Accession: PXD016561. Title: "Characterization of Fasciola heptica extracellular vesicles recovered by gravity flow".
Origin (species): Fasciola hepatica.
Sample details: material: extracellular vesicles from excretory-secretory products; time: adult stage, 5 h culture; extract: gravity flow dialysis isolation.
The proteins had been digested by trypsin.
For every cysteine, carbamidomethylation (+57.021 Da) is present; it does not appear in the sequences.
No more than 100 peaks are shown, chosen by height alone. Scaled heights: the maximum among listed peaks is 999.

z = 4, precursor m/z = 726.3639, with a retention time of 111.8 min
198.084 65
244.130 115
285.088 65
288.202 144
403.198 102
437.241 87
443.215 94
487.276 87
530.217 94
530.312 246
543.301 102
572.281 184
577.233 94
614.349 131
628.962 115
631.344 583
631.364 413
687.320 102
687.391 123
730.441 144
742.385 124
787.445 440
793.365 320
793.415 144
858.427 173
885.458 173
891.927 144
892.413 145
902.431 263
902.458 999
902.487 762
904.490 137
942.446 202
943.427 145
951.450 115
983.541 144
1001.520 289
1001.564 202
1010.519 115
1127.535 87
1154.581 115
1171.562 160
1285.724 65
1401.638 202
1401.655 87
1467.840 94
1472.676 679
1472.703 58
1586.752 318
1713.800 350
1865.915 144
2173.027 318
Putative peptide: WDQFKTHQQMAALQSTVDGVTNQLR
Reliability: 99%
Modified residues: none; Chemical formula: C125H196N38O40S; Monoisotopic mass: 2901.4192 Da; Intensity explained: 58%; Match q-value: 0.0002; Source protein: Vesicle-associated membrane protein 7 (D915_002216, A0A4E0RDV7); Taxon: Fasciola hepatica; Measured neutral mass: 2901.426 Da; Stretches of unproven order: W1-F4, K5-H7, Q8-A11, S15-T16, N22-Q23, L24-R25
Interpreted peaks: 288.202 (y2) | 530.312 (y4) | 631.344 (y5) | 787.445 (y7) | 902.458 (y8) | 1001.520 (y9) | 577.233 (b4) | 943.427 (b7) | 1401.638 (b11) | 1472.676 (b12) | 793.365 (b13^2) | 1713.800 (b14) | 951.450 (b16^2) | 2173.027 (b19) | 885.458 (y8-NH3) | 443.215 (y8-NH3^2) | 983.541 (y9-H2O) | 742.385 (y14-H2O^2) | 1154.581 (y21-H2O^2) | 687.320 (b5-H2O) | 891.927 (b15-H2O^2) | 892.413 (b15-NH3^2) | 942.446 (b16-H2O^2) | 1127.535 (b20-H2O^2)